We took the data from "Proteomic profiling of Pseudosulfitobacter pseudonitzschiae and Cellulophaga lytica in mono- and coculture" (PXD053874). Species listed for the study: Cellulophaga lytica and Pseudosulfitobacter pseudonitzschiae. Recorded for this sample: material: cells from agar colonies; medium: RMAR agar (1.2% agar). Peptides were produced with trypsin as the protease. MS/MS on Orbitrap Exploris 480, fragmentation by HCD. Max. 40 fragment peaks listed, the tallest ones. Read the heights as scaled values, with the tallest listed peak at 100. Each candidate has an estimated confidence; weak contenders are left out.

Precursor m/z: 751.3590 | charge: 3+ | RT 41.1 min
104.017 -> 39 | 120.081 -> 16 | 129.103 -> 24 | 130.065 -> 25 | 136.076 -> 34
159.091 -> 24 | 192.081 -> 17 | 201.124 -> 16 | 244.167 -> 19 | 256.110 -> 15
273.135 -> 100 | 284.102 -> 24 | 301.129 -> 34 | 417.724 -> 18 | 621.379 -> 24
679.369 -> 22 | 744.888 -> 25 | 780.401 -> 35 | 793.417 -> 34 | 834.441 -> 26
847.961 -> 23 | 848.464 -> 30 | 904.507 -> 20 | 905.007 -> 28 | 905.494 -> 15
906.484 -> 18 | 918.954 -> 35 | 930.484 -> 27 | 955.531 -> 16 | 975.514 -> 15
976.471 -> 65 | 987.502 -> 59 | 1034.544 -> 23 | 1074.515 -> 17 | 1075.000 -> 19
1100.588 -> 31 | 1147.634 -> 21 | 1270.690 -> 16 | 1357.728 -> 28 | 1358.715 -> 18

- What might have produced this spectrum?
  NWDGGYAMSGLLGHGDSFVLR (prob. 99%)

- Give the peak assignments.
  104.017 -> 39 unassigned | 120.081 -> 16 Imm-F | 129.103 -> 24 unassigned | 130.065 -> 25 unassigned | 136.076 -> 34 Imm-Y
159.091 -> 24 Imm-W | 192.081 -> 17 unassigned | 201.124 -> 16 unassigned | 244.167 -> 19 unassigned | 256.110 -> 15 unassigned
273.135 -> 100 a(2) | 284.102 -> 24 b(2)-NH3 | 301.129 -> 34 b(2) | 417.724 -> 18 unassigned | 621.379 -> 24 y(5)
679.369 -> 22 y(13)^2+ | 744.888 -> 25 y(14)^2+ | 780.401 -> 35 y(15)^2+ | 793.417 -> 34 y(7) | 834.441 -> 26 unassigned
847.961 -> 23 unassigned | 848.464 -> 30 unassigned | 904.507 -> 20 unassigned | 905.007 -> 28 unassigned | 905.494 -> 15 unassigned
906.484 -> 18 unassigned | 918.954 -> 35 y(18)^2+ | 930.484 -> 27 y(8) | 955.531 -> 16 unassigned | 975.514 -> 15 unassigned
976.471 -> 65 y(19)^2+ | 987.502 -> 59 y(9) | 1034.544 -> 23 unassigned | 1074.515 -> 17 unassigned | 1075.000 -> 19 unassigned
1100.588 -> 31 y(10) | 1147.634 -> 21 unassigned | 1270.690 -> 16 y(12) | 1357.728 -> 28 y(13) | 1358.715 -> 18 unassigned

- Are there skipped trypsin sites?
  No site was missed.